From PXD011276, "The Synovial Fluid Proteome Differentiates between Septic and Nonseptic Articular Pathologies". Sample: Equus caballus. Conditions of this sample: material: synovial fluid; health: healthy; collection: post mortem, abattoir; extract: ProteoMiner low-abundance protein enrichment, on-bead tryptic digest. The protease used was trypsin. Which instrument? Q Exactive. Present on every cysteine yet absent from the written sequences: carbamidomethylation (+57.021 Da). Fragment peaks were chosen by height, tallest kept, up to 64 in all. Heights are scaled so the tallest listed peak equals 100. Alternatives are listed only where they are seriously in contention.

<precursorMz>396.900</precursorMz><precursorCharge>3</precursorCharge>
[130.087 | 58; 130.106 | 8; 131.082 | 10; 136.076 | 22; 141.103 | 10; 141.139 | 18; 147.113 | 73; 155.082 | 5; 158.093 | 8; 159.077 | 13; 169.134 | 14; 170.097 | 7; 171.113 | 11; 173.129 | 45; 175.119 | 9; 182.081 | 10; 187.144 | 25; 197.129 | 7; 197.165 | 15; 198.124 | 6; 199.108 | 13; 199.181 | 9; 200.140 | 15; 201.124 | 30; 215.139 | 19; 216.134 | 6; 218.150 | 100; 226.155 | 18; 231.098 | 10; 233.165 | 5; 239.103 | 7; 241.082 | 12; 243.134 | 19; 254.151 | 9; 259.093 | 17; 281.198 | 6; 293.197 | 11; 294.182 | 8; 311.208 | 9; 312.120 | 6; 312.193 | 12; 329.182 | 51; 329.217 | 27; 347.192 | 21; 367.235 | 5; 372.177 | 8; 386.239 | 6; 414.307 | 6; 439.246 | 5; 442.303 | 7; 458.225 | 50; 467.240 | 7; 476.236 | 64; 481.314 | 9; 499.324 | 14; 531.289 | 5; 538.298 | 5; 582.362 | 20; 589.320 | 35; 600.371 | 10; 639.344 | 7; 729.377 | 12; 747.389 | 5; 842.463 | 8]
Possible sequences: {"KSLLGTLEEAK": "99%"}
Intensity explained: 73% | Bonds covered: 9 of 10 | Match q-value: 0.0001 | Protein's organism: Equus caballus | Precursor neutral mass: 1187.678 Da | Order not fixed by the main ion series: K1-S2
Fragment matches: 147.113: y1; 218.150: y2; 347.192: y3; 476.236: y4; 589.320: y5; 747.389: y7; 216.134: b2; 329.217: b3; 442.303: b4; 499.324: b5; 600.371: b6; 130.087: y1-NH3; 200.140: y2-H2O; 201.124: y2-NH3; 329.182: y3-H2O; 458.225: y4-H2O; 729.377: y7-H2O; 842.463: y8-H2O; 198.124: b2-H2O; 199.108: b2-NH3; 311.208: b3-H2O; 312.193: b3-NH3; 481.314: b5-H2O; 582.362: b6-H2O; 414.307: a4; 131.082: internal GT-CO; 159.077: internal GT; 171.113: internal LG; 187.144: internal TL-CO; 197.129: internal TL-H2O; 215.139: internal TL; 231.098: internal EE-CO; 241.082: internal EE-H2O; 243.134: internal LE; 259.093: internal EE; 372.177: internal LEE